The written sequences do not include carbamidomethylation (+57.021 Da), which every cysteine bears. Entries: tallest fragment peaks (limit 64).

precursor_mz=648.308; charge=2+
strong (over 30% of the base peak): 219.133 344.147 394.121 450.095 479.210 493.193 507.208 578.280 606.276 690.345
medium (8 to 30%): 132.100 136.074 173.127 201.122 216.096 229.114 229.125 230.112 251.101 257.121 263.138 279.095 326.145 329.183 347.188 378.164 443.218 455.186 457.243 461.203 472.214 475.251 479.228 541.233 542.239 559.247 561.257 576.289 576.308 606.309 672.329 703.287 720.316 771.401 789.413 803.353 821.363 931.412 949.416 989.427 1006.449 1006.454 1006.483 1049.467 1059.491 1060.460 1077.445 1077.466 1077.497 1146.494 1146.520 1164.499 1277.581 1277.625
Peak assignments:
| m/z | ion |
|---|---|
| 132.100 | y1 |
| 136.074 | immonium Y |
| 201.122 | a2 |
| 216.096 | int. NT |
| 219.133 | y2 |
| 229.114 | b2 |
| 230.112 | int. TQ |
| 251.101 | int. DY-CO |
| 263.138 | int. YV |
| 279.095 | int. DY |
| 329.183 | y4-H2O |
| 344.147 | b3 |
| 347.188 | y4 |
| 378.164 | int. DYV |
| 394.121 | int. DDY |
| 457.243 | y5-H2O |
| 475.251 | y5 |
| 479.210 | a4 |
| 493.193 | int. DDYV |
| 507.208 | b4 |
| 576.308 | y6 |
| 578.280 | a5 |
| 606.276 | b5 |
| 672.329 | y7-H2O |
| 690.345 | y7 |
| 703.287 | b6-NH3 |
| 720.316 | b6 |
| 771.401 | y8-H2O |
| 789.413 | y8 |
| 803.353 | b7-H2O |
| 821.363 | b7 |
| 931.412 | b8-H2O |
| 949.416 | b8 |
| 989.427 | b9-NH3 |
| 1006.449 | b9 |
| 1059.491 | b10-H2O |
| 1060.460 | b10-NH3 |
| 1077.497 | b10 |
| 1146.494 | b11-H2O |
| 1164.499 | b11 |
Top candidate: LDDYVNTQGASL
Conf.: 99%
Not ruled out: none close
PTMs: none; Formula: C55H86N14O22; Theoretical neutral mass: 1294.6041 Da; Share of listed intensity explained: 75%; Protein match: Plasminogen (PLG, P00747); Protein positions: 22-33; Precursor neutral mass: 1294.601 Da

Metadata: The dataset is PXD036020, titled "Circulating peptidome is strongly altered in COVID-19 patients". Source organism: Homo sapiens. Recorded for this sample: material: citrate plasma; extract: peptides (anion exchange enrichment, C18 SPE); clinical group: SARS-CoV-2 negative control. These are peptides measured without any protease digest. Instrument = Q Exactive Plus.